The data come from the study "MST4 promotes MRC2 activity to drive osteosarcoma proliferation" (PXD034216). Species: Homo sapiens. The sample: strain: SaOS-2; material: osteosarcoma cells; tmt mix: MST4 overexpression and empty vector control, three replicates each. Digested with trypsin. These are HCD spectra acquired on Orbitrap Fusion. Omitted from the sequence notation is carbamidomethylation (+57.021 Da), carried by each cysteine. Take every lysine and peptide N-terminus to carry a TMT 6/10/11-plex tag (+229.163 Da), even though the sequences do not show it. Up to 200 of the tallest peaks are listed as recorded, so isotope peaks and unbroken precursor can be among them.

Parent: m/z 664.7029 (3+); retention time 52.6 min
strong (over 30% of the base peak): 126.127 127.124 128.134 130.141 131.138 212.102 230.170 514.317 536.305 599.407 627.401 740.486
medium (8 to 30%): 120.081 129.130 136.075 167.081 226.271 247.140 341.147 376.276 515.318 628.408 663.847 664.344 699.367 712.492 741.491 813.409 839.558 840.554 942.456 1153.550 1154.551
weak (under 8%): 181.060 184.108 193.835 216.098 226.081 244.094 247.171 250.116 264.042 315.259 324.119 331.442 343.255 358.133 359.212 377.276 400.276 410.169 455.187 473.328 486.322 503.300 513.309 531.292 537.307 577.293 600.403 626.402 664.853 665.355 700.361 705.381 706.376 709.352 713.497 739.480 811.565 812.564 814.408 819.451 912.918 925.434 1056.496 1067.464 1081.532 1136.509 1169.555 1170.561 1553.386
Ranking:
#1 IGNLLVPNENYCK	confident, 99%
Chemical formula: C83[13C]8H148N20[15N]2O25S | Theoretical neutral mass: 1991.0916 Da | Matched intensity: 81% | Backbone bonds with an ion: 12 of 12 | Source protein: Deoxyhypusine synthase (DHPS, P49366) | Location: 166-178 | Residues the ladder does not order: none
Assignments: 376.276 = y1 +K, 536.305 = y2 +C, 699.367 = y3 +Y, 813.409 = y4 +N, 942.456 = y5 +E, 1056.496 = y6 +N, 1153.550 = y7 +P, 343.255 = b1 +I, 400.276 = b2 +G, 514.317 = b3 +N, 627.401 = b4 +L, 740.486 = b5 +L, 839.558 = b6 +V, 925.434 = y5-NH3, 1136.509 = y7-NH3, 315.259 = a1, 486.322 = a3, 599.407 = a4, 712.492 = a5, 184.108 = PN-CO internal, 212.102 = PN internal, 216.098 = NE-CO internal, 226.081 = NE-H2O internal, 244.094 = NE internal, 341.147 = PNE internal, 358.133 = NEN internal, 455.187 = PNEN internal, 136.075 = Imm-Y, 230.170 = whole tag, 126.127 = reporter, 127.124 = reporter, 128.134 = reporter, 129.130 = reporter, 130.141 = reporter, 131.138 = reporter, 377.276 = y1 13C, 515.318 = b3 13C, 537.307 = y2 13C, 628.408 = b4 13C, 713.497 = a5 13C, 741.491 = b5 13C, 814.408 = y4 13C, 840.554 = b6 13C, 1154.551 = y7 13C